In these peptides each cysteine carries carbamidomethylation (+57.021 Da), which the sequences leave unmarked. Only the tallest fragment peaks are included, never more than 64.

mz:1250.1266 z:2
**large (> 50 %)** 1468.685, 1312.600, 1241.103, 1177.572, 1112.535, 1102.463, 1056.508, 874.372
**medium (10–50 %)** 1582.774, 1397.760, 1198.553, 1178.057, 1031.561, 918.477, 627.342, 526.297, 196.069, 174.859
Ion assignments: 526.30 = y4; 627.34 = y5; 918.48 = y8; 1031.56 = y9; 1397.76 = y13; 874.37 = b6; 1102.46 = b8; 1312.60 = b10; 1468.69 = b12; 1241.10 = p-H2O++
ID: YRYEFDNNPLGVIGSFTHVE[Methyl]K
Match confidence: 0.30

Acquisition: The proteins were cleaved with trypsin. Run on Q Exactive HF, fragmented with HCD.